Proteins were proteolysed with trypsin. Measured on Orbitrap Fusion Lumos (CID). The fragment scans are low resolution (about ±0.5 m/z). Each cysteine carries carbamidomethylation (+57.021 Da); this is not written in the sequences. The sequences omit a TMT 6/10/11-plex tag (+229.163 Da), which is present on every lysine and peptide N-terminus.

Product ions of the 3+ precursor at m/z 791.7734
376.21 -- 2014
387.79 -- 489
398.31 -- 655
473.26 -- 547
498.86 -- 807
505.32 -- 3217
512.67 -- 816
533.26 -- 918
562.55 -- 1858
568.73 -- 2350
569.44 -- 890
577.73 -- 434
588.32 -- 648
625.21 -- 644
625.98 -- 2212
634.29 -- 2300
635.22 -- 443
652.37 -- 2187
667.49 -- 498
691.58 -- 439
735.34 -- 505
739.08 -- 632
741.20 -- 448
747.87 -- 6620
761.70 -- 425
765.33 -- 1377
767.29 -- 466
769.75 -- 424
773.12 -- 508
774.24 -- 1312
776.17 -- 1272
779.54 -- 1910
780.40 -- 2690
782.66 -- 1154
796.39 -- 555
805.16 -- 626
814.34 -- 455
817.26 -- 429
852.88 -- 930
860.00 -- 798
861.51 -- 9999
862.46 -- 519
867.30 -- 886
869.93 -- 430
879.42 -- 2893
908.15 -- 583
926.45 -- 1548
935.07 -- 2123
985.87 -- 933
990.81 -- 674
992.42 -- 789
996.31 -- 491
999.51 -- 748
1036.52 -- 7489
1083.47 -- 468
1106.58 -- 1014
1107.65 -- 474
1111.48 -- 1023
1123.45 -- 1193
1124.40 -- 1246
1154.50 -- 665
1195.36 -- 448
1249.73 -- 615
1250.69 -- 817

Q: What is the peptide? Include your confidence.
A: PAPATEAESALNLNLFEK - high, 99%

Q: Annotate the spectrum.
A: 861.51 -> b15^2+; 747.87 -> b13^2+; 505.32 -> y2; 879.42 -> y5; 780.40 -> y12-H2O^2+; 568.73 -> b10-H2O^2+; 634.29 -> b11^2+ or y3-H2O; 652.37 -> y3; 935.07 -> b16^2+; 376.21 -> y1; 765.33 -> y4; 1106.58 -> y7; 533.26 -> b9-H2O^2+; 867.30 -> b7; 498.86 -> b8^2+; 992.42 -> y6; 999.51 -> b17^2+; 1154.50 -> b10; 398.31 -> b2; 796.39 -> b6; 667.49 -> b5; 996.31 -> b8; 1107.65 -> y7 isotope; 1083.47 -> b9; 577.73 -> b10^2+

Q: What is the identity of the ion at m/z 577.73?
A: The signal at m/z 577.73 is annotated b10^2+: the first 10 residues (PAPATEAESA), charge 2+.